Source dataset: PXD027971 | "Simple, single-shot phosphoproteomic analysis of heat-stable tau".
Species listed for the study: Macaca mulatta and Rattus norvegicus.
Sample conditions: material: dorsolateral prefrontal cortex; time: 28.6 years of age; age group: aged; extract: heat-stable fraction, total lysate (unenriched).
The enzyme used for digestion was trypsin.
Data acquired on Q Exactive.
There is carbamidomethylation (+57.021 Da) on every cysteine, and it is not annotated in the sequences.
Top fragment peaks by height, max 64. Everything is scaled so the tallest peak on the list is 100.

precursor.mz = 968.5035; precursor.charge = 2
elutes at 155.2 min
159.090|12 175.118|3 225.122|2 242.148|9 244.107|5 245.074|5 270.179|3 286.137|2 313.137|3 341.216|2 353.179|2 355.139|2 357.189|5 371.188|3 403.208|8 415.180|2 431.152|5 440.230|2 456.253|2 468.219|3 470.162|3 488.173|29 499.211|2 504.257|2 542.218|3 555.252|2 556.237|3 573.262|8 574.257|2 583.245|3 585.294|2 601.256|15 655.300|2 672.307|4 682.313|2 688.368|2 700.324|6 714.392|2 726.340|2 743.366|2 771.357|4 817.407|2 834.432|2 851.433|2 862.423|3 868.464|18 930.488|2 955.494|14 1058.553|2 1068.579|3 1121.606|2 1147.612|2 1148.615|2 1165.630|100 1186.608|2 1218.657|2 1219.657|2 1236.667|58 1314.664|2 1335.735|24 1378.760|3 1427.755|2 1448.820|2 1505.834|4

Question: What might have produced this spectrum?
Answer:
#1 DEWGLVAPISPGPLTPMR: 0.99

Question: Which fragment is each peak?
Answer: 175.118 [y1+ +R], 403.208 [y3+ +PM], 504.257 [y4+ +T], 714.392 [y6+ +PL], 868.464 [y8+ +PG], 955.494 [y9+ +S], 1068.579 [y10+ +I], 1165.630 [y11+ +P], 1236.667 [y12+ +A], 1335.735 [y13+ +V], 1448.820 [y14+ +L], 1505.834 [y15+ +G], 245.074 [b2+ +DE], 431.152 [b3+ +W], 488.173 [b4+ +G], 601.256 [b5+ +L], 700.324 [b6+ +V], 771.357 [b7+ +A], 851.433 [y8-NH3+], 1147.612 [y11-H2O+], 1218.657 [y12-H2O+], 470.162 [b4-H2O+], 583.245 [b5-H2O+], 682.313 [b6-H2O+], 573.262 [a5+], 743.366 [a7+], 244.107 [int WG], 270.179 [int GLV], 341.216 [int GLVA], 357.189 [int WGL], 159.090 [immonium W], 1148.615 [y11-H2O+ isotope], 1219.657 [y12-H2O+ isotope]
Likely co-fragmented peptide: LQLEQIQQLQQQLQQQLEEQKQR, 3+, precursor 969.19. Ions: 242.148 [b2+], 688.368 [y5+], 817.407 [y6+], 930.488 [y7+], 1058.553 [y8+], 1186.608 [y9+], 1314.664 [y10+], 1427.755 [y11+]